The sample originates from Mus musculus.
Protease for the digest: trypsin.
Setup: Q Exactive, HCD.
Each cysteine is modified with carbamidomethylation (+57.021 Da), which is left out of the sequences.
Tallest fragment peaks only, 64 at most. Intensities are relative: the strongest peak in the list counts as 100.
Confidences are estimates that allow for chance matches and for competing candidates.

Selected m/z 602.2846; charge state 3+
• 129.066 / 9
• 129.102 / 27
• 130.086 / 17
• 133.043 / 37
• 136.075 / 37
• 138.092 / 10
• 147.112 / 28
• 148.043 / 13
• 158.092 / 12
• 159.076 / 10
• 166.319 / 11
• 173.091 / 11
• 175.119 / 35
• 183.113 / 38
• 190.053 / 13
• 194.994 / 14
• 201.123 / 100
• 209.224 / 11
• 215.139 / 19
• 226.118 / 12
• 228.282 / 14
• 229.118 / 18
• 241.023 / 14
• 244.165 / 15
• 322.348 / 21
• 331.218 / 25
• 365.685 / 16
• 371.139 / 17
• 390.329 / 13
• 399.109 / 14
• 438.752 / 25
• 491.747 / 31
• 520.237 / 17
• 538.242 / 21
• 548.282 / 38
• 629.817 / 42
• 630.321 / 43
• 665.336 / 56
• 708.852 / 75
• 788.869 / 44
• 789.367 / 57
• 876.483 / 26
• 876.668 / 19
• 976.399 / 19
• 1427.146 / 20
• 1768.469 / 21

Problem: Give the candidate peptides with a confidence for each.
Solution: EVCSAYLGLHDNDRR
P(correct): 0.99
Other contenders: none found

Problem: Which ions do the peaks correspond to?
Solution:
175.119  y1
331.218  y2
491.747  y8++
548.282  y9++
629.817  y10++
665.336  y11++
708.852  y12++
788.869  y13++
229.118  b2
158.092  y1-NH3
371.139  b3-H2O
201.123  a2
159.076  internal-SA
133.043  immonium C(cam)
136.075  immonium Y
630.321  y10++ isotope
789.367  y13++ isotope